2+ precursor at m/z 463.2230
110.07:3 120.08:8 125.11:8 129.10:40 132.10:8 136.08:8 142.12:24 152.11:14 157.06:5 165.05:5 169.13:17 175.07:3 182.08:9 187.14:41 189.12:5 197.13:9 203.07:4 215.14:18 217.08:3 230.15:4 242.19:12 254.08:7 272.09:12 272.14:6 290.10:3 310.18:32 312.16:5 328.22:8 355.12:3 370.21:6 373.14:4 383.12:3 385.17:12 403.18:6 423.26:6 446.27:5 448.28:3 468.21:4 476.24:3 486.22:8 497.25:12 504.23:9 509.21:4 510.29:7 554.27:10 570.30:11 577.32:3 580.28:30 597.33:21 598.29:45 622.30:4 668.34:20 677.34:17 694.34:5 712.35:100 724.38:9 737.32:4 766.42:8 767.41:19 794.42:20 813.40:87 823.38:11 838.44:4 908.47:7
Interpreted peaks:
y1 +L 132.10
y2 +G 189.12
b5 509.21
b6 +L 622.30
b7 +D 737.32
H immonium 110.07
Matches:
1. GEHGQLDGL (90%)
Modified residues: none
Chemical formula: C38H60N12O15
Calculated monoisotopic mass: 924.4301 Da
Precursor error: +1.4 ppm
Explained intensity: 3%
Backbone bonds with an ion: 4 of 8

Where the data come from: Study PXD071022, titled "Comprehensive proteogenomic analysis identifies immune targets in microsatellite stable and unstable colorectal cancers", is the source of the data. Sampled organism(s): Homo sapiens. There was no protease digestion in this experiment. The data come from Orbitrap Ascend.